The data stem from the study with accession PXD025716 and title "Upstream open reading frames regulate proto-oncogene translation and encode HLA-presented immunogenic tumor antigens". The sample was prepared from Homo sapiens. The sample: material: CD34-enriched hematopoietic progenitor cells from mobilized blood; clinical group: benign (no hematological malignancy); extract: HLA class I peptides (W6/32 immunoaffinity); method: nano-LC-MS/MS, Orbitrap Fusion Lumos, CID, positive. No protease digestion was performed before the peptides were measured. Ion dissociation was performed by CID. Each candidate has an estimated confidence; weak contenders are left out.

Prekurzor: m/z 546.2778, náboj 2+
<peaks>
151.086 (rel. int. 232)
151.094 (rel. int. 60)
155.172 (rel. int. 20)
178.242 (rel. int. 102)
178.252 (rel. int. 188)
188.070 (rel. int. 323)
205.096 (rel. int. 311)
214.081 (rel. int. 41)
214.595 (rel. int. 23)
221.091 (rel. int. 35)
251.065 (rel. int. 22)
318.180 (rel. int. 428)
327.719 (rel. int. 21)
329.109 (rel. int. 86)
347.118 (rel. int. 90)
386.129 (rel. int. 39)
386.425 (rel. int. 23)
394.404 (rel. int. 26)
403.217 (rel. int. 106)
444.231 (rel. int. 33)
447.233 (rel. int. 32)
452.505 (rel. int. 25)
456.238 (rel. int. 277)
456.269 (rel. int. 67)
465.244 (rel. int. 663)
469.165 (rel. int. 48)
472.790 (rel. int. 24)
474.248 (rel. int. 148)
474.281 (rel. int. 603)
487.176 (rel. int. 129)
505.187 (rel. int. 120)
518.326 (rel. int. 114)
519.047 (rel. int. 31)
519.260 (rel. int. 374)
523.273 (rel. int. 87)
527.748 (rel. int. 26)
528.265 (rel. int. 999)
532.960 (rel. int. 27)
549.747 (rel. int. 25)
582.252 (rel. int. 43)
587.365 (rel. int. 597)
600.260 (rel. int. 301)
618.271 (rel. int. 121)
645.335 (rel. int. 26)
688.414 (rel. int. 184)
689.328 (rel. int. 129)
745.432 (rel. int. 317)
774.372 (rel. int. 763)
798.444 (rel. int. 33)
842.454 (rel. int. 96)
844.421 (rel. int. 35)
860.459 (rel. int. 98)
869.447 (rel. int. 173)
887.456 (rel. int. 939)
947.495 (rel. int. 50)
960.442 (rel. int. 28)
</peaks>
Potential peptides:
1. GSSDGTIRLW, 99%
Modified residues: none; Elemental formula: C47H74N14O16; Calculated monoisotopic mass: 1090.5407 Da; Protein match: WD repeat-containing protein 48 (WDR48, Q8TAF3); Protein's organism: Homo sapiens; Observed mass: 1090.541 Da; Order not shown by the fragments: G1-S2
Peak identities: b9 887.456; b8 774.372; y8-H2O 2+ 465.244; y3 474.281; y4 587.365; y2 318.180; y6 745.432; y1 205.096; b7-H2O 600.260; y5 688.414; b9-H2O 869.447; y8 2+ 474.248; b6-H2O 487.176; b7 618.271; b6 505.187; y7 860.459; y7-H2O 842.454; b4 347.118; b4-H2O 329.109; y3-H2O 456.269; y8 947.495; b3-H2O 214.081; b5-H2O 386.129; b9 2+ 444.231